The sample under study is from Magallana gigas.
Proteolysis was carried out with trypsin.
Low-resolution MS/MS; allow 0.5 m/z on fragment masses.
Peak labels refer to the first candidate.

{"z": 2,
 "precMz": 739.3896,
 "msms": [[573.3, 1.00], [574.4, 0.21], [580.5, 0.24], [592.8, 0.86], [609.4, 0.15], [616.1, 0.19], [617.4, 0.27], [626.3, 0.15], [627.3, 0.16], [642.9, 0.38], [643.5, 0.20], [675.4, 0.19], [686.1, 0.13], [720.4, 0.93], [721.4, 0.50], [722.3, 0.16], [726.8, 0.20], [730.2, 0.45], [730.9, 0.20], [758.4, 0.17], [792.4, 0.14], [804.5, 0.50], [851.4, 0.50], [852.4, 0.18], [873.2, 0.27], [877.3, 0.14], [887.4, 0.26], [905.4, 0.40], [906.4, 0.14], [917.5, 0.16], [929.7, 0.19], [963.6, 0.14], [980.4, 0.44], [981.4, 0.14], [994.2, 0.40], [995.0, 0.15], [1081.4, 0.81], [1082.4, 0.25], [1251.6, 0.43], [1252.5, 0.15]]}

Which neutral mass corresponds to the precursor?
1476.765 Da, calculated as (m/z − 1.00728) × 2.

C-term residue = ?
R (arginine).

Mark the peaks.
y5 (573.3), y6 +F (720.4), y7 +M (851.4), y8 +E (980.4), y9 +T (1081.4), y11 +GL (1251.6), y11 2+ (626.3), b6 (627.3), b7 +M (758.4), b8 +F (905.4), y11-H2O 2+ (617.4), b6-H2O (609.4), b8-H2O (887.4), p-H2O 2+ (730.2), y5 13C (574.4), y6 13C (721.4), y7 13C (852.4), b8 13C (906.4), y8 13C (981.4), y9 13C (1082.4), y11 13C (1252.5)

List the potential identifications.
  LIGLTEMFPDSVR 99%

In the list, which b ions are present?
b6, b7 and b8.

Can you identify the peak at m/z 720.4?
The signal at m/z 720.4 is annotated y6: the last 6 residues (FPDSVR), charge 1+.

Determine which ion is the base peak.
m/z: 573.3 | Ion: y5 | Description: the last 5 residues (PDSVR), charge 1+